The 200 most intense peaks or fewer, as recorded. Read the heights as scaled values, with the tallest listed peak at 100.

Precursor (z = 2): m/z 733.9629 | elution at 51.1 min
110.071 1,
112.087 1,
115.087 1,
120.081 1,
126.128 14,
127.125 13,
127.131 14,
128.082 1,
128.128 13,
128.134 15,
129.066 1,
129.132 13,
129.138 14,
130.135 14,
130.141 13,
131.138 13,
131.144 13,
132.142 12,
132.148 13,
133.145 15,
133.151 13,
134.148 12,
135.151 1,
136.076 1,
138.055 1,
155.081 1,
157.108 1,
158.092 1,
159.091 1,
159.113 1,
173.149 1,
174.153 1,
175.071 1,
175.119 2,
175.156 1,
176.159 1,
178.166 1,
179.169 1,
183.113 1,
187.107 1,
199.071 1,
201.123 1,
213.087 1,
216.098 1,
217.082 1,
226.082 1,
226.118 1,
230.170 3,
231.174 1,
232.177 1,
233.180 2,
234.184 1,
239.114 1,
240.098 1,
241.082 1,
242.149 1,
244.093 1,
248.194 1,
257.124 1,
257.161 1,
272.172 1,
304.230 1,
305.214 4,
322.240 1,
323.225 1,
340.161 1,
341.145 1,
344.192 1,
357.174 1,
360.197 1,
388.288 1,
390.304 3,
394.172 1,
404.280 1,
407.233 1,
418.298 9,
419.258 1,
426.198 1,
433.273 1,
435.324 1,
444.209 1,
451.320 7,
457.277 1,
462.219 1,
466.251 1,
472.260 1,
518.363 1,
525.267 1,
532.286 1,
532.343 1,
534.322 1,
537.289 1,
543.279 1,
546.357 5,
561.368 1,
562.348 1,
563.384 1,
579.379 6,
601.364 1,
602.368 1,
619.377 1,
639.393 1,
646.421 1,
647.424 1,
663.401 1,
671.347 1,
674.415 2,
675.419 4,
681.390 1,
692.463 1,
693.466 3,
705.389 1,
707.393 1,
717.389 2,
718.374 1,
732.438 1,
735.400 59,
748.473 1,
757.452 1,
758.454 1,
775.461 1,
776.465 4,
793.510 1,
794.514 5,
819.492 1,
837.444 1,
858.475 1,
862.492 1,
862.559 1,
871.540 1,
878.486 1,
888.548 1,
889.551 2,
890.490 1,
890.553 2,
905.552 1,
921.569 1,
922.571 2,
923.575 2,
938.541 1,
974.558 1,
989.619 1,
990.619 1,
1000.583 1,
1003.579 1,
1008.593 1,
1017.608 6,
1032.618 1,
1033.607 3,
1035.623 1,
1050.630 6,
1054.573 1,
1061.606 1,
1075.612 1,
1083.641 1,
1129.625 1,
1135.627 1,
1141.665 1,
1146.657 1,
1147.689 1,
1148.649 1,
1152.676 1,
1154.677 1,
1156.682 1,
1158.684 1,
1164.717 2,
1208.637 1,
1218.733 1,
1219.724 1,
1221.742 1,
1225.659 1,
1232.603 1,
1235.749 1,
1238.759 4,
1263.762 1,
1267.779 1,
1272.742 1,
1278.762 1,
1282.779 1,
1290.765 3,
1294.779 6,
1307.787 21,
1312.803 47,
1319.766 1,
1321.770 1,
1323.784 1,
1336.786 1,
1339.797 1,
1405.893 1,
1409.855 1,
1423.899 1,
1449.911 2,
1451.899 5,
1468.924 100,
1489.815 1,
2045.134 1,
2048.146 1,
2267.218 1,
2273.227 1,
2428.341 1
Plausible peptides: {"[TMTpro]-LQQTLQK[TMTpro]": "90%"}
Theoretical neutral mass: 1465.9114 Da
Mass error: -0.1 ppm
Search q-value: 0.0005
Measured neutral mass: 1465.911 Da
Annotation: 451.320 y1, 579.379 y2, 692.463 y3, 793.510 y4, 921.569 y5, 418.298 b1, 546.357 b2, 674.415 b3, 775.461 b4, 888.548 b5, 561.368 y2-H2O, 562.348 y2-NH3, 757.452 b4-H2O, 390.304 a1, 518.363 a2, 646.421 a3, 305.214 cleaved tag, 126.128 reporter, 127.125 reporter, 127.131 reporter, 128.128 reporter, 128.134 reporter, 129.132 reporter, 129.138 reporter, 130.135 reporter, 130.141 reporter, 131.138 reporter, 131.144 reporter, 132.142 reporter, 132.148 reporter, 133.145 reporter, 133.151 reporter, 134.148 reporter, 135.151 reporter
Probable second peptide in the scan: [TMTpro]-NISLSSEEEAEGLAGHPR (3+, m/z 734.04): 175.119 y1, 272.172 y2, 466.251 y4, 532.343 b2, 537.289 y5, 619.377 b3, 707.393 y7, 819.492 b5

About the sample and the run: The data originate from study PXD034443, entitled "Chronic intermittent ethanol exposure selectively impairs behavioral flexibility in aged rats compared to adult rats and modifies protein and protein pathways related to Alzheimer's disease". Derived from Rattus norvegicus. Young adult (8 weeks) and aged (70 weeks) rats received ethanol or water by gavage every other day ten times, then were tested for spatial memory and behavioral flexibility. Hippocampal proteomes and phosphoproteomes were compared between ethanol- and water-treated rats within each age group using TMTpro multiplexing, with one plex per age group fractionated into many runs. Sample conditions: material: hippocampus; time: young adult (8 weeks old at start); tmt mix: ethanol gavage and water gavage rats; fraction: 13. Proteolysis was carried out with trypsin. For these measurements the instrument was Q Exactive HF.